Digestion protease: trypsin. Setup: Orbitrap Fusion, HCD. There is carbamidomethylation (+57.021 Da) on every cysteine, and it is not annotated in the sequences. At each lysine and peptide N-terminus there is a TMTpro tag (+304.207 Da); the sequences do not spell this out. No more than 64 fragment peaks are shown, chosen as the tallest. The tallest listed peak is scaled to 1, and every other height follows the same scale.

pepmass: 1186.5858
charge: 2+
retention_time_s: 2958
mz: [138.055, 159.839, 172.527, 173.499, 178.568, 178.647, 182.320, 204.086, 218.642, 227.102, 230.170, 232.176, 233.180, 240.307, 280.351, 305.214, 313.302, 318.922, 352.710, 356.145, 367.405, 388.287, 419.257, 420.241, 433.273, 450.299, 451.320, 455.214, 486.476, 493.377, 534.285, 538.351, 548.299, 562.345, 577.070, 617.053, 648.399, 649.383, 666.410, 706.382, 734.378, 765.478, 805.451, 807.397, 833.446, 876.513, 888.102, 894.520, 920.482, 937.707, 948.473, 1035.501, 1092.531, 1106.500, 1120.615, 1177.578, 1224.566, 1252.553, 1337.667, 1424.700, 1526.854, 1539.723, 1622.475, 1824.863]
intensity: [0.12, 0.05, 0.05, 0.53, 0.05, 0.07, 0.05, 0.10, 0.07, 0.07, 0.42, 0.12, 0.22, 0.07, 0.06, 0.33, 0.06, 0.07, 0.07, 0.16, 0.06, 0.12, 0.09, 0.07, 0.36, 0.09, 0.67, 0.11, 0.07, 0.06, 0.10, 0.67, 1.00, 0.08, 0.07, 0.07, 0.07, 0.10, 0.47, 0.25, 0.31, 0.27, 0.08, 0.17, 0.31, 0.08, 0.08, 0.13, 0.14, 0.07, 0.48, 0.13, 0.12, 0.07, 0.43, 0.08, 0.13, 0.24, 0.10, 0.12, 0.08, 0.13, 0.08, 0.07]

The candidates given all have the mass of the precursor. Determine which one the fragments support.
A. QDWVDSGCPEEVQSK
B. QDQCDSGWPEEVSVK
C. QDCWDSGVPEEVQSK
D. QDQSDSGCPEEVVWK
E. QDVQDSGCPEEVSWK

Option A: QDWVDSGCPEEVQSK.

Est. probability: 0.99
Matched peaks:
y1: 451.320
y2: 538.351
y3: 666.410
y4: 765.478
y5: 894.520
y7: 1120.615
y9: 1337.667
y10: 1424.700
y11: 1539.723
y13: 1824.863
b1: 433.273
b2: 548.299
b3: 734.378
b4: 833.446
b5: 948.473
b6: 1035.501
b7: 1092.531
b8: 1252.553
y3-H2O: 648.399
y3-NH3: 649.383
y5-H2O: 876.513
a3: 706.382
a4: 805.451
a5: 920.482
a8: 1224.566
prec-H2O^2+: 1177.578
int(PE): 227.102
int(PEE): 356.145
int(PEEV): 455.214
cleaved tag: 305.214